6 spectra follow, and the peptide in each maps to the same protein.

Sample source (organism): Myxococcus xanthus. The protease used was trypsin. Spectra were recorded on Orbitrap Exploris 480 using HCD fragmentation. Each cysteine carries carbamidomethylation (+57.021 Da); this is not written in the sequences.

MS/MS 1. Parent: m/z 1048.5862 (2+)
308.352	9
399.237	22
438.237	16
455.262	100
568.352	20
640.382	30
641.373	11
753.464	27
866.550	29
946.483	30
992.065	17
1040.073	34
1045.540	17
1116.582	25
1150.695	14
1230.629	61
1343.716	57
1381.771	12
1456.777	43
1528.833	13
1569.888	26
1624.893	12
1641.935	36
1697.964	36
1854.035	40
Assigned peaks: 455.262 is y4 | 568.352 is y5 +L | 946.483 is y8 +CAF | 1045.540 is y9 +V | 1116.582 is y10 +A | 1230.629 is y11 +N | 1343.716 is y12 +L | 1456.777 is y13 +L | 1569.888 is y14 +L | 1697.964 is y15 +Q | 1854.035 is y17 +GV | 399.237 is b4 | 640.382 is b6 +QL | 753.464 is b7 +L | 866.550 is b8 +L | 1150.695 is b11 +NAV | 1381.771 is b13 +CA | 1528.833 is b14 +F | 1641.935 is b15 +L | 438.237 is y4-NH3 | 1624.893 is b15-NH3 | 1040.073 is p-NH3++
Interpretation: NKGVQLLLNAVCAFLPNPK
Estimated confidence: 99%

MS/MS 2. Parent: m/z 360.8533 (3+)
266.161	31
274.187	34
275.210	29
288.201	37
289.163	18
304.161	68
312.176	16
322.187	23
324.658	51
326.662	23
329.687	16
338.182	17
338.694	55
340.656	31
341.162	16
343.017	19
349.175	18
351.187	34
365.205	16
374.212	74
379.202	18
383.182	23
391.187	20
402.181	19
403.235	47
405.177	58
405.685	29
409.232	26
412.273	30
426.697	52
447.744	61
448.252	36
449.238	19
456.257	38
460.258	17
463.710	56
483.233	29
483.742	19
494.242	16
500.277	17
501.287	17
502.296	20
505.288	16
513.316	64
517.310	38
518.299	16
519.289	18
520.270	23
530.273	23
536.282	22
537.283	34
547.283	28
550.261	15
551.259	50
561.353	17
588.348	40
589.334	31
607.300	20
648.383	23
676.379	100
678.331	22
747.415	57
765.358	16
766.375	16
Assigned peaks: 275.210 is y2 +KK | 412.273 is y3 +H | 513.316 is y4 +T | 676.379 is y5 +Y | 338.694 is y5++ | 747.415 is y6 +A | 374.212 is y6++ | 447.744 is y7++ +F | 405.177 is b4 | 329.687 is y5-H2O++ | 365.205 is y6-H2O++ | 402.181 is int. YTH | 530.273 is int. YTHK
Interpretation: GEFAYTHKK
Estimated confidence: 99%

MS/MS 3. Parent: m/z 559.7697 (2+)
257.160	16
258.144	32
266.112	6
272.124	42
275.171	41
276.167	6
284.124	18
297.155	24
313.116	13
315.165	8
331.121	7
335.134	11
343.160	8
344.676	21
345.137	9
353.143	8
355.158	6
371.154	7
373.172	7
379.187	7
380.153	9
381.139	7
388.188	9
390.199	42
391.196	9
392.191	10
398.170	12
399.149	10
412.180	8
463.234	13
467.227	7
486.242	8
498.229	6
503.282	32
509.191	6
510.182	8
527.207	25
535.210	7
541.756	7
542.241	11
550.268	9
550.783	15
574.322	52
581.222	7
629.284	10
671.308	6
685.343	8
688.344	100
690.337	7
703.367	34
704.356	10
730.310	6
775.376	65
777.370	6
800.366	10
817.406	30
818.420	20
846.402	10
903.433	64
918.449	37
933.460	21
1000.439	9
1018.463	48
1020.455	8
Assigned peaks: 275.171 is y2 +QK | 390.199 is y3 +D | 503.282 is y4 +L | 574.322 is y5 +A | 703.367 is y6 +E | 817.406 is y7 +N | 918.449 is y8 +T | 257.160 is y2-H2O | 258.144 is y2-NH3 | 373.172 is y3-NH3 | 685.343 is y6-H2O | 486.242 is y9-H2O++ | 284.124 is b3-H2O | 398.170 is b4-H2O | 399.149 is b4-NH3 | 527.207 is b5-H2O
Interpretation: EATNEALDQK
Estimated confidence: 99%
Probably mixed in: VDGASPQANMK, charge 2, m/z 559.27; its peaks: 272.124 is b3 | 343.160 is b4 | 463.234 is y4 | 688.344 is y6 | 775.376 is y7 | 903.433 is y9 | 1018.463 is y10

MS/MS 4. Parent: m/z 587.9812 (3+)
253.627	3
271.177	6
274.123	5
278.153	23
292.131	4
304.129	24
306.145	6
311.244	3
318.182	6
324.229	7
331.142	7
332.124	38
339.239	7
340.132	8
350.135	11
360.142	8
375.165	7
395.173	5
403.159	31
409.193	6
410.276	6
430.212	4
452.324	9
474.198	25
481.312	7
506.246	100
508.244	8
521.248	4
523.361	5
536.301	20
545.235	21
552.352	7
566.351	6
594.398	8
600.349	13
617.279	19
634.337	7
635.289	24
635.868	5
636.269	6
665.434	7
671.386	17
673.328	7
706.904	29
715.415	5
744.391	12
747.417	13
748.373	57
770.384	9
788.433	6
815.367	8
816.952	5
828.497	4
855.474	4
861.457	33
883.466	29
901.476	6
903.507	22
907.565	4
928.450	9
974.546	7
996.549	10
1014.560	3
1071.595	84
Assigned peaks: 278.153 is y2 +MK | 409.193 is y3 +M | 506.246 is y4 +P | 253.627 is y4++ | 635.289 is y5 +E | 748.373 is y6 +L | 861.457 is y7 +I | 974.546 is y8 +I | 1071.595 is y9 +P | 536.301 is y9++ | 600.349 is y10++ +K | 635.868 is y11++ +A | 671.386 is y12++ +A | 706.904 is y13++ +A | 788.433 is y14++ +Y | 816.952 is y15++ +G | 350.135 is b3 +EGY | 901.476 is b9 | 1014.560 is b10 +I | 617.279 is y5-H2O | 332.124 is b3-H2O | 403.159 is b4-H2O | 474.198 is b5-H2O | 545.235 is b6-H2O | 673.328 is b7-H2O | 770.384 is b8-H2O | 883.466 is b9-H2O | 996.549 is b10-H2O | 271.177 is int. AAK | 292.131 is int. GYA | 306.145 is int. YAA | 324.229 is int. PII | 339.239 is int. KPI | 360.142 is int. PMM | 410.276 is int. AKPI | 452.324 is int. KPII | 566.351 is int. PIILE
Interpretation: EGYAAAKPIILEPMMK
Estimated confidence: 99%
Probably mixed in: CIGVILTGMGR, charge 2, m/z 588.82; its peaks: 274.123 is b2 | 331.142 is b3 | 430.212 is b4 | 521.248 is y5 | 634.337 is y6 | 747.417 is y7 | 903.507 is y9

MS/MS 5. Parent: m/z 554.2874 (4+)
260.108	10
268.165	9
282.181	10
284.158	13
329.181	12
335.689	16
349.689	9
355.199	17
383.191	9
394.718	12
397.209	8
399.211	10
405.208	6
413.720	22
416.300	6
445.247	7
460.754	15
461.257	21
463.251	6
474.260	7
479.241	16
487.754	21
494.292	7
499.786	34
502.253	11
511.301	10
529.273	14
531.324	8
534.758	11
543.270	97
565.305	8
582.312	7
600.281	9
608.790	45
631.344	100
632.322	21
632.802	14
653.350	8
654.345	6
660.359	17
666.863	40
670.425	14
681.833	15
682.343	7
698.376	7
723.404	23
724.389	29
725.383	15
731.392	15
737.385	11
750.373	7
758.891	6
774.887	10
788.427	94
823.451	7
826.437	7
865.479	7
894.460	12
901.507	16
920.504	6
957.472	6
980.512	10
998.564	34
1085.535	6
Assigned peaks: 416.300 is y3 +RLK | 531.324 is y4 +D | 660.359 is y5 +E | 788.427 is y7 +GA | 394.718 is y7++ | 901.507 is y8 +I | 998.564 is y9 +P | 499.786 is y9++ | 565.305 is y10++ +M | 758.891 is y13++ +QMQ | 502.253 is b4 | 698.376 is b6 +PV | 349.689 is b6++ | 826.437 is b7 +Q | 413.720 is b7++ | 957.472 is b8 +M | 479.241 is b8++ | 1085.535 is b9 +Q | 543.270 is b9++ | 608.790 is b10++ +M | 600.281 is b16+++ | 750.373 is y13-NH3++ | 405.208 is b7-NH3++ | 534.758 is b9-NH3++ | 474.260 is a4 | 260.108 is int. QM | 268.165 is int. PIG
Interpretation: LNHHPVQMQMPIGAEDRLK
Estimated confidence: 99%
Probably mixed in: DAPVAAMYLR, charge 2, m/z 553.78; its peaks: 383.191 is b4 | 582.312 is y4 | 823.451 is y7 | 920.504 is y8

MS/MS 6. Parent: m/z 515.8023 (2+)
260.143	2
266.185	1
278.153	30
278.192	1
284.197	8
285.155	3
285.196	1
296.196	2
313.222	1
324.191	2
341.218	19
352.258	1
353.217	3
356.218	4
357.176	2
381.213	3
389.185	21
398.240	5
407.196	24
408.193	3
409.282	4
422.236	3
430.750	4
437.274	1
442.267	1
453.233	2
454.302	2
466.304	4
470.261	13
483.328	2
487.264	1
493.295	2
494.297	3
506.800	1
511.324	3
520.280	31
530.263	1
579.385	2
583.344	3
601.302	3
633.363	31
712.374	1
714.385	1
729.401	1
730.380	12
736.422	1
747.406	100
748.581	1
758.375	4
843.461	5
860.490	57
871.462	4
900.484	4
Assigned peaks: 278.153 is y2 +MK | 407.196 is y3 +E | 520.280 is y4 +I | 633.363 is y5 +L | 747.406 is y6 +N | 860.490 is y7 +I | 430.750 is y7++ | 284.197 is b3 +GLI | 398.240 is b4 +N | 511.324 is b5 +L | 260.143 is y2-H2O | 389.185 is y3-H2O | 729.401 is y6-H2O | 730.380 is y6-NH3 | 843.461 is y7-NH3 | 422.236 is y7-NH3++ | 266.185 is b3-H2O | 381.213 is b4-NH3 | 494.297 is b5-NH3 | 736.422 is b7-NH3 | 483.328 is a5 | 506.800 is p-H2O++ | 341.218 is int. LIN | 356.218 is int. LIE | 454.302 is int. LINL | 470.261 is int. NLIE
Interpretation: GLINLIEMK
Estimated confidence: 99%

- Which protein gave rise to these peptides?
  Elongation factor G 1 (fusA1, Q1D9P5).

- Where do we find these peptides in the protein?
  LNHHPVQMQMPIGAEDRLK (158-176), GLINLIEMK (177-185), NKGVQLLLNAVCAFLPNPK (267-285), EATNEALDQK (286-295), GEFAYTHKK (490-498), EGYAAAKPIILEPMMK (593-608).

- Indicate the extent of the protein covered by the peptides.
  Coverage = 82/704 residues = 12%.